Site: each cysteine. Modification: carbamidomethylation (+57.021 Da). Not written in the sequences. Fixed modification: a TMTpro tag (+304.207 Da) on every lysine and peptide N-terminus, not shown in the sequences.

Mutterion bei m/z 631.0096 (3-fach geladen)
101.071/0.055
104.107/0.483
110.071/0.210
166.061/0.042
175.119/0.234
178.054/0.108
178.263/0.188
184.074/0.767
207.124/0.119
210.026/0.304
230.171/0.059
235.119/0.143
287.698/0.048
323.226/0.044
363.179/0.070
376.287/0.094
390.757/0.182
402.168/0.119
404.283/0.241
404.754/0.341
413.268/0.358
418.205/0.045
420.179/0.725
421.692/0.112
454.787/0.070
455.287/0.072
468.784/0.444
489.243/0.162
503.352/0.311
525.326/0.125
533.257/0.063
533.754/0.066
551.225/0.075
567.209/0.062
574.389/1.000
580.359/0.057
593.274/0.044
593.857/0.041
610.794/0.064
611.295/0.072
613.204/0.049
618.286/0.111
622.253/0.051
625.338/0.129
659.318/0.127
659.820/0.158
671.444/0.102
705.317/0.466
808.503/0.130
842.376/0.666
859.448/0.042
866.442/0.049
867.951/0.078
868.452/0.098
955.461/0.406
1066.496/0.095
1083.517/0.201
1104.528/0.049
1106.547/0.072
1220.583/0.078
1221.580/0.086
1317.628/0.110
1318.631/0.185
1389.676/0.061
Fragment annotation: 175.119 y1, 418.205 y3, 489.243 y4, 618.286 y5, 705.317 y6, 842.376 y7, 421.692 y7^2+, 955.461 y8, 1083.517 y9, 1220.583 y10, 610.794 y10^2+, 1317.628 y11, 659.318 y11^2+, 404.283 b1, 503.352 b2, 574.389 b3, 671.444 b4, 808.503 b5, 404.754 b5^2+, 468.784 b6^2+, 525.326 b7^2+, 593.857 b8^2+, 1066.496 y9-17, 533.257 y9-18^2+, 533.754 y9-17^2+, 376.287 a1, 625.338 prec-17^3+, 207.124 internal PH-28, 235.119 internal PH, 363.179 internal PHQ, 101.071 imm. Q, 110.071 imm. H, 611.295 y10^2+ isotope, 659.820 y11^2+ isotope, 1221.580 y10 isotope
First choice: VVAPHQLHSEANER [confident]
Molecular formula: C75[13C]7H132N24[15N]2O25 | Precursor error: +2.0 ppm | Explained intensity: 60% | Bond coverage: 12 of 13 | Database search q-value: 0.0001 | Protein match: Mitochondrial import inner membrane translocase subunit Tim29 (Timm29, Q8BGX2) | Species: Mus musculus | Residues whose order the peaks leave open: N12-E13

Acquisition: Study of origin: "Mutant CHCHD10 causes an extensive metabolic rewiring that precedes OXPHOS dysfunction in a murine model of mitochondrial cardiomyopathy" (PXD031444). The sample originates from Mus musculus. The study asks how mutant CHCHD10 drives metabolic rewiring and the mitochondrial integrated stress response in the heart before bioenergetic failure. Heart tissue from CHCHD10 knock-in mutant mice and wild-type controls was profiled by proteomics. Experimental condition: material: heart. Proteins were proteolysed with trypsin. Run on Orbitrap Fusion Lumos, fragmented with HCD.